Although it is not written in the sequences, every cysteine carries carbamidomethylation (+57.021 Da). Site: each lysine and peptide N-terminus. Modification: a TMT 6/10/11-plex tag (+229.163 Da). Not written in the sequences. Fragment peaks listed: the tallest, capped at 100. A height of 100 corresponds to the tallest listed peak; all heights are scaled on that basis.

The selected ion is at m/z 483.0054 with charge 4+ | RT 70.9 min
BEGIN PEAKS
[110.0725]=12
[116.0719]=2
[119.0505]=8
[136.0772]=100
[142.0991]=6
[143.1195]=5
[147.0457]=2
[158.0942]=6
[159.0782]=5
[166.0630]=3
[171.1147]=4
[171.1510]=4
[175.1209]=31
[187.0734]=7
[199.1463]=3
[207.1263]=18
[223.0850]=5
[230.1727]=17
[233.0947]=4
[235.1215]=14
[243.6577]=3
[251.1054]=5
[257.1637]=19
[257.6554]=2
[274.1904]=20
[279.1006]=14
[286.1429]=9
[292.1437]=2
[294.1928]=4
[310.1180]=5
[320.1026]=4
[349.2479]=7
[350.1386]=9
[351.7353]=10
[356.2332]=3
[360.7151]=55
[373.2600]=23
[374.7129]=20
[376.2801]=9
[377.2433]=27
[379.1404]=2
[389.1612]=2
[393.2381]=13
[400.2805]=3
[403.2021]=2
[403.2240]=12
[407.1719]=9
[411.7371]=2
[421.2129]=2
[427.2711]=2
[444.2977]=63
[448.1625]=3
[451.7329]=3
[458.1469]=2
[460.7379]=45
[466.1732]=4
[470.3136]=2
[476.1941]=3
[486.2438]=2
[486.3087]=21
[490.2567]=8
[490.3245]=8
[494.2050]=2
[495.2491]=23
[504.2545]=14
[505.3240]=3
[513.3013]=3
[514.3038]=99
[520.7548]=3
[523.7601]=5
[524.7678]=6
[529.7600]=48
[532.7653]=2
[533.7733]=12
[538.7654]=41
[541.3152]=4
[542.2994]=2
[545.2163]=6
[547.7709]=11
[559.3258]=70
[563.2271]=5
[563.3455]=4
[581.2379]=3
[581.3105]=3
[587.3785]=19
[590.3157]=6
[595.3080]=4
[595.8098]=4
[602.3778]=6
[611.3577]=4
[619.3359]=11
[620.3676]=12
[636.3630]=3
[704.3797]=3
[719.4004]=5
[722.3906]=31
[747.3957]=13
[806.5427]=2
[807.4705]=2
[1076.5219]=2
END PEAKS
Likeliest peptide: FHPHGDSSIYDAVVR
Est. probability: 0.99
Formula: C84[13C]4H130N23[15N]O25
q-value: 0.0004
Source protein: DNA gyrase subunit A (gyrA, B8FXX1)
Residues: 79-93
Organism: Desulfitobacterium hafniense
Assignments: y1 (175.1209), y2 (274.1904), y3 (373.2600), y4 (444.2977), y5 (559.3258), y6 (722.3906), b1 (377.2433), b2 (514.3038), b2++ (257.6554), b3 (611.3577), b4++ (374.7129), b5++ (403.2240), b6++ (460.7379), b7++ (504.2545), b8++ (547.7709), y1-NH3 (158.0942), y2-NH3 (257.1637), y3-NH3 (356.2332), y4-NH3 (427.2711), y5-H2O (541.3152), y5-NH3 (542.2994), y6-H2O (704.3797), b6-H2O++ (451.7329), b7-H2O++ (495.2491), b8-H2O (1076.5219), b8-H2O++ (538.7654), b9-H2O++ (595.3080), a1 (349.2479), a2 (486.3087), int. AV-CO (143.1195), int. DA-CO (159.0782), int. AV (171.1147), int. VV-CO (171.1510), int. DA (187.0734), int. VV (199.1463), int. HP-CO (207.1263), int. HP (235.1215), int. YD-CO (251.1054), int. YD (279.1006), int. DAV (286.1429), int. PHG (292.1437), int. HGD (310.1180), int. YDA (350.1386), int. PHGD (407.1719), int. PHGDS (494.2050), int. PHGDSS (581.2379), Imm-H (110.0725), Imm-Y (136.0772), tag ion (230.1727), b9-H2O++ M+1 (595.8098)

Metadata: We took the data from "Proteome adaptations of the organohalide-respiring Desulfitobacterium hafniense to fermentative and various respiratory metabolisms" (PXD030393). Sample from Desulfitobacterium hafniense DCB-2. Peptides were generated by digestion with trypsin. The mass spectrometer used was Orbitrap Fusion Lumos, with HCD as the fragmentation method.